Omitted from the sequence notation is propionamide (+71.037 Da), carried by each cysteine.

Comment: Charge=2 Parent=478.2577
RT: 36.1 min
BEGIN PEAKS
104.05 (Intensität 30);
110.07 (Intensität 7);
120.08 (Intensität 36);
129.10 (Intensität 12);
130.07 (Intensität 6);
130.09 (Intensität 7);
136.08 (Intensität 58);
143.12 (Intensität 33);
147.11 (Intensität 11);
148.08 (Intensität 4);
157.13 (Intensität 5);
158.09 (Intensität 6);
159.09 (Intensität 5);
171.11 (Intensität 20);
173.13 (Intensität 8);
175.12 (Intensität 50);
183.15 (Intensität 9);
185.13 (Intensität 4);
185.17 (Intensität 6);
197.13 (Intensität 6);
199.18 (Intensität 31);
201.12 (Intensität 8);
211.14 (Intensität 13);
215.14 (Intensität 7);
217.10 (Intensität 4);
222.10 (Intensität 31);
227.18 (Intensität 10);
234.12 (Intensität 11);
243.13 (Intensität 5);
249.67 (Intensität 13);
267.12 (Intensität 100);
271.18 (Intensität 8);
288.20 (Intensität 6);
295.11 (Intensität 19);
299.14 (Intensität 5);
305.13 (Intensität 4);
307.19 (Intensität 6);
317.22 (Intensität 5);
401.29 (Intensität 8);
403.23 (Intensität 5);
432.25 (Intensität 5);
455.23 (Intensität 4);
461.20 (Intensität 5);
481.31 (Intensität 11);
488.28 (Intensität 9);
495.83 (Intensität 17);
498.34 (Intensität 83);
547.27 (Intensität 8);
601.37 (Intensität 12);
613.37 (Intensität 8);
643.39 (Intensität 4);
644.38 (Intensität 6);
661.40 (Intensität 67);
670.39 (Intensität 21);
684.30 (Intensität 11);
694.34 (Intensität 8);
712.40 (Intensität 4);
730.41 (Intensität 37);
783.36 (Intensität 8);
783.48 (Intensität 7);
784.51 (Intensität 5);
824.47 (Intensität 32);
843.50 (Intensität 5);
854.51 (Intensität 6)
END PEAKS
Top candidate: MYYPLIR
Match confidence: 99%
Not ruled out: none found
PTMs: none; Precursor mass error: +1.2 ppm; Explained intensity: 56%; Order not fixed by the main ion series: none
Assigned peaks: 175.12 is y1; 288.20 is y2; 401.29 is y3; 498.34 is y4; 249.67 is y4++; 661.40 is y5; 824.47 is y6; 295.11 is b2; 158.09 is y1-NH3; 271.18 is y2-NH3; 481.31 is y4-NH3; 644.38 is y5-NH3; 267.12 is a2; 183.15 is internal PL-CO; 199.18 is internal LI-CO; 211.14 is internal PL; 227.18 is internal LI; 104.05 is Imm-M; 136.08 is Imm-Y

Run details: Enzyme: trypsin. MS/MS acquired on Q Exactive.